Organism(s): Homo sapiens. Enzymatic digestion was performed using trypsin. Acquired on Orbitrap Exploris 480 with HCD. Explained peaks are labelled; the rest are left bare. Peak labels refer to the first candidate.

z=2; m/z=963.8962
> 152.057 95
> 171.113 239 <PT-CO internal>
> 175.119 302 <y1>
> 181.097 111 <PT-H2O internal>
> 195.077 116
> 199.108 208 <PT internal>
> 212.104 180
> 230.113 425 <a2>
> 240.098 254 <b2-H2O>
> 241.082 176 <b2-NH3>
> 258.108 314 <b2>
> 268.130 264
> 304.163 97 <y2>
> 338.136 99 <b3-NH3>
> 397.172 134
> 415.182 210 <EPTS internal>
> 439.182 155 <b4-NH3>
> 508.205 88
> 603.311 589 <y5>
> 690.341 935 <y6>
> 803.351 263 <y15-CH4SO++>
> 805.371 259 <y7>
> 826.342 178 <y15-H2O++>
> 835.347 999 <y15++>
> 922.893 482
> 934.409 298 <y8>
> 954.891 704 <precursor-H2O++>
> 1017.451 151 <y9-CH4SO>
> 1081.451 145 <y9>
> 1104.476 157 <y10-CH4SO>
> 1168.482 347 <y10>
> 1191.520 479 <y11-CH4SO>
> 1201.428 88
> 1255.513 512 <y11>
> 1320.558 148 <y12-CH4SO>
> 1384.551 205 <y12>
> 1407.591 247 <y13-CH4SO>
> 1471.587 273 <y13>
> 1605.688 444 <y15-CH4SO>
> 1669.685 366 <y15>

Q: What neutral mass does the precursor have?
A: It is 1925.778 Da, since (m/z − 1.00728) × 2 gives that value.

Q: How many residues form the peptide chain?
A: Residue count: 17.

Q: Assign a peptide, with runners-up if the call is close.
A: {"QEPTSESSM(ox)EDSPTTER": "99%"}

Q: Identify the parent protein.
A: TATA-binding protein-associated factor 172 (BTAF1, O14981), residues 84 to 100.

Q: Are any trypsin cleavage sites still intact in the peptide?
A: The peptide contains none.